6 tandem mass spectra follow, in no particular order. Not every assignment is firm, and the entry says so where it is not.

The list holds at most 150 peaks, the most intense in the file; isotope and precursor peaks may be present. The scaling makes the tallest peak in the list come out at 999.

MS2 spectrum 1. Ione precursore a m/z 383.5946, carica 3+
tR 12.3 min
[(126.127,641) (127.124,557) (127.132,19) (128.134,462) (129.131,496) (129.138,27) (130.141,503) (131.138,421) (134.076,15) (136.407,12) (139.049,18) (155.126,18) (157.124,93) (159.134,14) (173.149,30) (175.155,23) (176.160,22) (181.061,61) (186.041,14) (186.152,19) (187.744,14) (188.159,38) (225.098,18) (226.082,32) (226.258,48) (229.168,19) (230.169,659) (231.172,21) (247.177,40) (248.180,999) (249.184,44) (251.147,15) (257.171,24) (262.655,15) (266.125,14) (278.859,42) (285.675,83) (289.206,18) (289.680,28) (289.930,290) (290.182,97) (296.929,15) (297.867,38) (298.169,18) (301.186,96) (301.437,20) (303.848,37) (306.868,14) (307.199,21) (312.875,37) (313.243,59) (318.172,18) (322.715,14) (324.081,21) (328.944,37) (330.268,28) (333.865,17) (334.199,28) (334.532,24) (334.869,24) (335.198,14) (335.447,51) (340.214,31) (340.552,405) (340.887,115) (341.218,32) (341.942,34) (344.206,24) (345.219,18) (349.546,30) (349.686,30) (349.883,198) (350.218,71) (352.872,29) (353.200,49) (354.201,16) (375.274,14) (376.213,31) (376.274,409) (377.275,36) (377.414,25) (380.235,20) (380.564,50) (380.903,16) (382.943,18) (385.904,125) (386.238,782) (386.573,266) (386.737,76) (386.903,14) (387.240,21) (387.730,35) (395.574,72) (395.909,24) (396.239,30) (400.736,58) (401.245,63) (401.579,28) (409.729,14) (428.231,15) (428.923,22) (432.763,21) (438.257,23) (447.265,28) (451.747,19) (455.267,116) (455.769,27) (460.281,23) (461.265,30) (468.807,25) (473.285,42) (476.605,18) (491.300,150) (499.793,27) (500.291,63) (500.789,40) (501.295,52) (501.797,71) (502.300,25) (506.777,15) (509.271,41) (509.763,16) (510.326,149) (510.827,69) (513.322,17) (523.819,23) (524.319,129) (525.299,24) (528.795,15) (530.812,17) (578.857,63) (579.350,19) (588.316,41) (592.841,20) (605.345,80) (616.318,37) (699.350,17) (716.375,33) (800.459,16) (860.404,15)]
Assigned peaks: none
Likeliest peptide: no reliable match
Neutral mass: 1147.762 Da

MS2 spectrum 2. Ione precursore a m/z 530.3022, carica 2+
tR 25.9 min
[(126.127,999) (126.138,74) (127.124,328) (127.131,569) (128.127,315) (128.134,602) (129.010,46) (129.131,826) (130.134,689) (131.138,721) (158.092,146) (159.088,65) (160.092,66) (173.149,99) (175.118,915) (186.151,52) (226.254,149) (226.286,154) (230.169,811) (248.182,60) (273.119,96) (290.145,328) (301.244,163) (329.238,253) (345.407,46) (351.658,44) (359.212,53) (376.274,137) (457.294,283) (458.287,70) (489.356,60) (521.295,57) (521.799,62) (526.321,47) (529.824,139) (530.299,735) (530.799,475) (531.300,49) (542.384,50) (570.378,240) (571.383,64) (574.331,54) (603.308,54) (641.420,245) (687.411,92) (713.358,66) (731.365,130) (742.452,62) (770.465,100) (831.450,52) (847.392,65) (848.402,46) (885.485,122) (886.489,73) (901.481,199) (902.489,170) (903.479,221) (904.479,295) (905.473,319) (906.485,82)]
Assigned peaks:
y1: 175.118
y2: 290.145
y5: 603.308
y6: 731.365
b1: 329.238
b2: 457.294
b3: 570.378
b4: 641.420
b5: 770.465
b6: 885.485
y1-NH3: 158.092
y2-NH3: 273.119
y6-H2O: 713.358
a1: 301.244
a3: 542.384
parent-H2O++: 521.295
parent++: 530.299
whole tag: 230.169
tag reporter: 126.127
tag reporter: 127.124
tag reporter: 127.131
tag reporter: 128.127
tag reporter: 128.134
tag reporter: 129.131
tag reporter: 130.134
tag reporter: 131.138
parent-H2O++ isotope: 521.799
parent++ isotope: 530.799
parent++ 2nd isotope: 531.300
b3 isotope: 571.383
b6 isotope: 886.489
Likeliest peptide: [TMT6plex]-VQLAEDR
Est. probability: 85%
Could also be: none
Mods: a TMT 6/10/11-plex tag on the N-terminus; Molecular formula: C42[13C]4H79N12[15N]O15; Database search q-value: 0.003; Neutral mass: 1058.590 Da

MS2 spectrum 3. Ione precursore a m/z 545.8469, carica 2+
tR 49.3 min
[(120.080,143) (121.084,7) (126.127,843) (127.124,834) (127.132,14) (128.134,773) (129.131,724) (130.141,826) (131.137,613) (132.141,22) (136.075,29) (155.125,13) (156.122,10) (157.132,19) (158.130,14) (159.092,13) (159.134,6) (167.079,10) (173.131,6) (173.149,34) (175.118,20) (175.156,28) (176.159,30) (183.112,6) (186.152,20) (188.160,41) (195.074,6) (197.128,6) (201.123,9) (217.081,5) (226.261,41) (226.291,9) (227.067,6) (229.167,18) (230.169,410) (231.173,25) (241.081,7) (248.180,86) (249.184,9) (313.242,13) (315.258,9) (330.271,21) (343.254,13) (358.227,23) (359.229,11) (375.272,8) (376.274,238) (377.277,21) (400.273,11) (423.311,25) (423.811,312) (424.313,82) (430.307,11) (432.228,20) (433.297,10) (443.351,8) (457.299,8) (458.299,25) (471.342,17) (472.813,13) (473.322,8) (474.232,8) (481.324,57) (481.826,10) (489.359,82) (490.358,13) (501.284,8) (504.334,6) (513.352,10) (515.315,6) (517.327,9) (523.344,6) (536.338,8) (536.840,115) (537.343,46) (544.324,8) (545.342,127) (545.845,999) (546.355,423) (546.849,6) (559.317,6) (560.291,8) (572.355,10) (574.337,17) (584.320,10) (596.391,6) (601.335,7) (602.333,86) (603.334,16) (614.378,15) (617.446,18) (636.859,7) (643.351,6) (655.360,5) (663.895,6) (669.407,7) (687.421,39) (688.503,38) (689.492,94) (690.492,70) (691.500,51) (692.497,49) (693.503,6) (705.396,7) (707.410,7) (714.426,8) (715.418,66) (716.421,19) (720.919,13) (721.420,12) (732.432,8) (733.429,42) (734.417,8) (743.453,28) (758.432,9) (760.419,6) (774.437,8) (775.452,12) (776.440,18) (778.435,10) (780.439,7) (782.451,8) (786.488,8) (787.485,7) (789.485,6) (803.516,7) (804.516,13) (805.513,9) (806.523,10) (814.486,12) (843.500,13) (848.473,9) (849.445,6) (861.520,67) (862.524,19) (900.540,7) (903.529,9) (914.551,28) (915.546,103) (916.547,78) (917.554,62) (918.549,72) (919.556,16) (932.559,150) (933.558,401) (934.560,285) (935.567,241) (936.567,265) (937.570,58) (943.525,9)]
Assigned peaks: none
Likeliest peptide: unknown
Neutral mass: 1089.679 Da

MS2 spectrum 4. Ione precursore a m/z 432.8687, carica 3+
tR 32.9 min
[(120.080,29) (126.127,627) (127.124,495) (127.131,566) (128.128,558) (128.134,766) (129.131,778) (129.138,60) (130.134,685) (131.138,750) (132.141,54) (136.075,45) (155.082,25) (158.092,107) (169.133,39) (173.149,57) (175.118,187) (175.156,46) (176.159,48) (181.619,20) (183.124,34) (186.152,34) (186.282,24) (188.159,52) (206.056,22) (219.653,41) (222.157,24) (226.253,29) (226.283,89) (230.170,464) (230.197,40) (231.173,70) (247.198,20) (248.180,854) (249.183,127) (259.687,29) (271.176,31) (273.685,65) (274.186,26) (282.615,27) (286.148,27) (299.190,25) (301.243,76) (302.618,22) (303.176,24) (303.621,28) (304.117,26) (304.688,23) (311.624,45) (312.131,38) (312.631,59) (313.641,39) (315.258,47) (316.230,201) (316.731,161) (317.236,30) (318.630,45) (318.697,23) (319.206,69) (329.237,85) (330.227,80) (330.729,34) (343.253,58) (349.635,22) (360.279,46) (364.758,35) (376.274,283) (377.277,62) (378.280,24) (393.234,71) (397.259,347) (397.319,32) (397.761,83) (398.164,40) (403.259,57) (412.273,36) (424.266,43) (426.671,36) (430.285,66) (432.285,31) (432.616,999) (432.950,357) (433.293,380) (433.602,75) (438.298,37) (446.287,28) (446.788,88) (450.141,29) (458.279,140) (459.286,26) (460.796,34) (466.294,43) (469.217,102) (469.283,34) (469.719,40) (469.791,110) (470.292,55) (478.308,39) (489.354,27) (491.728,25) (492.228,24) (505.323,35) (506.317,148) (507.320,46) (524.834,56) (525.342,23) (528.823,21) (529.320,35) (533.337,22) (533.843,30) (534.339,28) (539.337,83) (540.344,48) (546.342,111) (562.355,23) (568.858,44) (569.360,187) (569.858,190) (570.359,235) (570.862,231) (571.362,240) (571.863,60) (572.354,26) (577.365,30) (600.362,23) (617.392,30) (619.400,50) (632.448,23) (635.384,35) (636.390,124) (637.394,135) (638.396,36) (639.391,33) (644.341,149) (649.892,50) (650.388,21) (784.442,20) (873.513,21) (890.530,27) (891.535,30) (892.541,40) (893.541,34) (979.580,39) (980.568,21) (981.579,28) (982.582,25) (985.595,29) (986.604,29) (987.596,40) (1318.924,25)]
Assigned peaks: none
Likeliest peptide: none found
Neutral mass: 1295.584 Da

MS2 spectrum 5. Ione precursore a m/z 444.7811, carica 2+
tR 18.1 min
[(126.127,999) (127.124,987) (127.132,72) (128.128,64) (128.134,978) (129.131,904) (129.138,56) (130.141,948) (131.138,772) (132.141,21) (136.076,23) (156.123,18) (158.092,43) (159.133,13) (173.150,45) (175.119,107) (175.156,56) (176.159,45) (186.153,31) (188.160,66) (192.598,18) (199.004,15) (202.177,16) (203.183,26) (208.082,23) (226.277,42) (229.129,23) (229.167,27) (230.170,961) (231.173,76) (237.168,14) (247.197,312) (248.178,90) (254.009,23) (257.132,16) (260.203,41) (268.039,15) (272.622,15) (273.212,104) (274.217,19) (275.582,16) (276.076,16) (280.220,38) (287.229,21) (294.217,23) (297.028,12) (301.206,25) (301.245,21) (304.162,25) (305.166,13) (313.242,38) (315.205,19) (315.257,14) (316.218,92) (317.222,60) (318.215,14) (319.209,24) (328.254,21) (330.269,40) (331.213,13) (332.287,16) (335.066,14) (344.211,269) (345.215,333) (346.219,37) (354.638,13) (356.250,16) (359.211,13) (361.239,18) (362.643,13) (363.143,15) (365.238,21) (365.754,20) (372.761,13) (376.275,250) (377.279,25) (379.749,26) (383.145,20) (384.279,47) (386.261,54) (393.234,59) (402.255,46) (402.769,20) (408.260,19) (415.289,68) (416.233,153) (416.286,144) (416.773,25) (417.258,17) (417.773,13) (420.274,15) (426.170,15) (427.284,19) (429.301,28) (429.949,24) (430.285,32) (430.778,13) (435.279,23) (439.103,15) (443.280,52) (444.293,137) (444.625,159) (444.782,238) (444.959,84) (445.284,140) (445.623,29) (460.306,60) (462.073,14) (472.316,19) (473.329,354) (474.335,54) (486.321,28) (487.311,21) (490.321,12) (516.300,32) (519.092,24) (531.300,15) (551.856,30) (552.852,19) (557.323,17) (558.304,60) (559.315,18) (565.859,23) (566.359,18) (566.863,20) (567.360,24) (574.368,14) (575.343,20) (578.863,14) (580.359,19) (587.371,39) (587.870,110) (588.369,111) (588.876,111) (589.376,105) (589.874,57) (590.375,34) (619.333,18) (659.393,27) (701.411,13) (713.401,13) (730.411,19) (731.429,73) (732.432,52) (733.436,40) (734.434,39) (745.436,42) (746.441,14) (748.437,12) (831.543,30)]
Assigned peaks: none
Likeliest peptide: no confident match
Neutral mass: 887.548 Da

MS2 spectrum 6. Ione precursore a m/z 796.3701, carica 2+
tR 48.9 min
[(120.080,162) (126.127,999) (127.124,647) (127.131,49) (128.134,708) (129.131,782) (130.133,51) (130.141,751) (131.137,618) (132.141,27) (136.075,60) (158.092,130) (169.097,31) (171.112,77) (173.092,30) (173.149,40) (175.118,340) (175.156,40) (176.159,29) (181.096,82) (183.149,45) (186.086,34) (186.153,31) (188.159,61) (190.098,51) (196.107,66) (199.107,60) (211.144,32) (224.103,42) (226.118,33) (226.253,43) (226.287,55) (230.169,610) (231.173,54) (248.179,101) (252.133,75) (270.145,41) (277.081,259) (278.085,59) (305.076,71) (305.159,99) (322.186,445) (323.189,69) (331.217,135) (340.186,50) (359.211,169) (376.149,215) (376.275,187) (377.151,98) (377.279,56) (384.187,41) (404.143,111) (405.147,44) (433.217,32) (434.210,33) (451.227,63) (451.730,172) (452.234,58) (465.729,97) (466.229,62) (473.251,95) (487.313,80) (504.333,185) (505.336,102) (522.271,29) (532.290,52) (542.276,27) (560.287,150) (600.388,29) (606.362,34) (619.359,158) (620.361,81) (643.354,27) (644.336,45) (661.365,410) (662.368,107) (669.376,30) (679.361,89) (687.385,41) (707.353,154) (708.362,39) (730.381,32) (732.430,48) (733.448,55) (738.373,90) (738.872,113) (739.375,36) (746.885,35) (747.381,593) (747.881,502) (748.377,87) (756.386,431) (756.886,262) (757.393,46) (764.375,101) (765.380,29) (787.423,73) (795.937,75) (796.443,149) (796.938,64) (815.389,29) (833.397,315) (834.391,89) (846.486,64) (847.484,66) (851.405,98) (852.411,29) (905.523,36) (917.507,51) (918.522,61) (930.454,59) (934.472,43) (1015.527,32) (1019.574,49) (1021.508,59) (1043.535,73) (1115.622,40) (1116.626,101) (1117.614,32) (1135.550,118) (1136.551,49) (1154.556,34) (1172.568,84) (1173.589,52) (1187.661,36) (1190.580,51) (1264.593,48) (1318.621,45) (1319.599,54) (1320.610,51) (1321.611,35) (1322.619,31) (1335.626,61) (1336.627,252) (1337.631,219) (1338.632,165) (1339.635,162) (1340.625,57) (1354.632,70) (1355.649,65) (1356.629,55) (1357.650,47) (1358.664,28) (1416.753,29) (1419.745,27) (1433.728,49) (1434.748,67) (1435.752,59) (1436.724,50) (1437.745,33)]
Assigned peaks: none
Likeliest peptide: unknown
Neutral mass: 1590.726 Da

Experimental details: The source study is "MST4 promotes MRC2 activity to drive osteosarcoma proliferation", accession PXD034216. The sample is from Homo sapiens. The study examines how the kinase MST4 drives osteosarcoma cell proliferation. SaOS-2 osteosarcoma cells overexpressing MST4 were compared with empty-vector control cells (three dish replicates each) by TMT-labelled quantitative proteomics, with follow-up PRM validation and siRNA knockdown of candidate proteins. Conditions of this sample: strain: SaOS-2; material: osteosarcoma cells; tmt mix: MST4 overexpression and empty vector control, three replicates each. Digest: trypsin. Measured on Orbitrap Fusion (HCD).